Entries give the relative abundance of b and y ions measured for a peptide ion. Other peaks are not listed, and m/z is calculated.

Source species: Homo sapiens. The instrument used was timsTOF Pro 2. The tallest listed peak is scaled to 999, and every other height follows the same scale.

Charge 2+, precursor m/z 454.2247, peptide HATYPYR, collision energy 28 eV
209.103 131 b2
310.151 266 b3
338.182 166 y2
435.235 338 y3
473.214 145 b4
598.298 547 y4
699.346 647 y5
733.330 106 b6
770.383 999 y6

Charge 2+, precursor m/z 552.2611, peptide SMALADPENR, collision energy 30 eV
290.117 619 b3
515.257 365 y4
630.284 721 y5
701.321 349 y6
814.405 547 y7
885.442 999 y8

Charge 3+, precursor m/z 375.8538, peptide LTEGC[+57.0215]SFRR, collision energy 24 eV
215.139 205 b2
363.179 317 y5²⁺
391.690 999 y6²⁺
456.211 390 y7²⁺
476.221 295 b8²⁺
506.735 535 y8²⁺
565.320 197 y4
725.351 298 y5
782.373 374 y6

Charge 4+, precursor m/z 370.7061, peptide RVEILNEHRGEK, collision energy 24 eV
385.219 740 b3
435.215 759 y7²⁺
489.278 204 y4
491.757 999 y8²⁺
498.303 805 b4
626.337 796 y5
755.379 481 y6
869.422 389 y7

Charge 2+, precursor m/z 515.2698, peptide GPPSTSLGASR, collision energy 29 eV
252.134 180 b3
262.151 157 y2
390.210 417 y4
440.214 180 b5
503.294 219 y5
590.326 296 y6
640.330 189 b7
691.373 222 y7
778.405 195 y8
875.458 999 y9

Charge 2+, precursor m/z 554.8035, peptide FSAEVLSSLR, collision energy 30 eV
288.203 63 y2
375.235 333 y3
435.187 584 b4
462.267 283 y4
575.351 879 y5
674.420 842 y6
803.462 647 y7
874.499 999 y8
961.531 716 y9

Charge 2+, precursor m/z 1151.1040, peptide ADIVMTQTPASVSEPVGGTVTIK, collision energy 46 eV
300.155 409 b3
361.245 661 y3
399.224 999 b4
460.313 724 y4
530.264 197 b5
561.361 370 y5
631.312 283 b6
675.404 503 y7
759.371 543 b7
774.472 629 y8
860.418 865 b8
871.525 330 y9
1000.567 338 y10
1028.508 401 b10
1087.599 378 y11
1186.668 212 y12
1214.609 582 b12
1273.700 480 y13
1344.737 417 y14
1441.790 535 y15
1542.837 71 y16

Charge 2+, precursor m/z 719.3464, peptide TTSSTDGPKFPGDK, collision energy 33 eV
262.140 418 y2
319.161 999 y3
416.214 545 y4
563.282 608 y5
788.430 518 y7
845.452 436 y8
1148.558 227 y11
1235.590 545 y12

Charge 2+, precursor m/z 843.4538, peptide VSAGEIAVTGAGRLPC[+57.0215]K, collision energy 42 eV
404.196 958 y3
444.209 673 b5
517.280 489 y4
557.293 500 b6
628.330 887 b7
727.398 245 b8
730.403 662 y6
858.461 999 y8
959.509 387 y9
1058.578 520 y10
1129.615 316 y11
1169.627 438 b13
1242.699 571 y12

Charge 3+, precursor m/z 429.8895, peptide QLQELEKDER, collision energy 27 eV
242.150 140 b2
304.162 553 y2
338.667 277 y5²⁺
395.209 312 y6²⁺
419.188 537 y3
459.730 140 y7²⁺
547.283 999 y4
557.275 195 b9²⁺
676.326 543 y5
789.410 286 y6
918.453 426 y7
1046.511 153 y8

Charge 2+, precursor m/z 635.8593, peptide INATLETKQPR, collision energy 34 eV
272.172 999 y2
400.219 423 b4
400.230 435 y3
528.325 327 y4
629.373 610 y5
758.416 903 y6
871.488 598 b8
871.500 852 y7
972.547 288 y8
1043.584 141 y9
1157.627 305 y10